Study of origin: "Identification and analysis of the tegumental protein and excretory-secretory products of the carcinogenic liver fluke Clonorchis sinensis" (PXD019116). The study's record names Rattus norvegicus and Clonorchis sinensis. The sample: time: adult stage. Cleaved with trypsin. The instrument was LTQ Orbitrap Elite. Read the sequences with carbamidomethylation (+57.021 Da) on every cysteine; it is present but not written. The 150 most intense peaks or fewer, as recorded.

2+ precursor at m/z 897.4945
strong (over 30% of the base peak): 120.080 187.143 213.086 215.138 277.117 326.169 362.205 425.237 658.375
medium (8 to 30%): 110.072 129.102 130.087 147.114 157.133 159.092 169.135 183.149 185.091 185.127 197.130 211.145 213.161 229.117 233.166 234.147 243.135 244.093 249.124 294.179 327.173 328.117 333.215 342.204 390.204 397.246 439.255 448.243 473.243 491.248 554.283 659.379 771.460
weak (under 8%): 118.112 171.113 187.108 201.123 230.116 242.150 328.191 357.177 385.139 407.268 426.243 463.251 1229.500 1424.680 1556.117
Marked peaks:
ion	m/z
y(1)	147.114
y(2)	234.147
y(3)	333.215
y(4)	448.243
y(6)	658.375
y(7)	771.460
b(2)	185.127
b(3)	242.150
b(4)	357.177
y(1)-H2O	129.102
y(1)-NH3	130.087
a(2)	157.133
y(6) M+1	659.379
Peptide call: LAGDPDLVEILPIDVSK, very high
PTMs: none
Monoisotopic mass: 1792.9822 Da
Matched intensity: 20%
Cleavages seen: 9 of 16
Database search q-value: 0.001
From protein: Plastin-2 (CSKR_110003, A0A8T1MQR3)
Location: 130-146
Organism: Clonorchis sinensis
Stretches of unproven order: L1-A2, P5-I10, P12-I13